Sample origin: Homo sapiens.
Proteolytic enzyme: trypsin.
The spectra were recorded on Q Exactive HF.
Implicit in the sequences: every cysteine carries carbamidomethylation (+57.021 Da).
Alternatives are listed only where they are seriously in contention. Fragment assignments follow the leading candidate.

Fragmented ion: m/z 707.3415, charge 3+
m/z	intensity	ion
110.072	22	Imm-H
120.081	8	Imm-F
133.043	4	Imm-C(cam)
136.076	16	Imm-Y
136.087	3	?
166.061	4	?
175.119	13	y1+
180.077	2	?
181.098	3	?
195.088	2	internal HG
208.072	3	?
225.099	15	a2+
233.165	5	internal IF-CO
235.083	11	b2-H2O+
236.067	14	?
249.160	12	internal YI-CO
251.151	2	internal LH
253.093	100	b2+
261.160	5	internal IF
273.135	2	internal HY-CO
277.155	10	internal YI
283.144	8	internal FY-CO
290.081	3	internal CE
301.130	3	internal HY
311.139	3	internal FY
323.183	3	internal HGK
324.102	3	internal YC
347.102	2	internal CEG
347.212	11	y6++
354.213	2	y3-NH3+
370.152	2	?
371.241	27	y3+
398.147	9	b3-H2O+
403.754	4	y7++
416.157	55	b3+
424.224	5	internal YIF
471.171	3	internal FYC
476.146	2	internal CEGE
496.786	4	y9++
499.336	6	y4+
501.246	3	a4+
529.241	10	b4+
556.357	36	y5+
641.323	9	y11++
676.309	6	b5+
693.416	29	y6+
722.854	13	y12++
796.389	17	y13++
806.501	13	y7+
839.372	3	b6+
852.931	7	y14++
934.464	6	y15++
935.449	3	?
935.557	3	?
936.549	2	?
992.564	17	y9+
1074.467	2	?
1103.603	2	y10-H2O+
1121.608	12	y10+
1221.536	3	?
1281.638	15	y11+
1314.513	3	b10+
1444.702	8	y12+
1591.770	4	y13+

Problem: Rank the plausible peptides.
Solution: DHYIFYCEGELHGKPVR - very strong, 99%

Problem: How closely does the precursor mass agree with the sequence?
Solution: Error +3.8 ppm vs. calculated m/z 707.3388.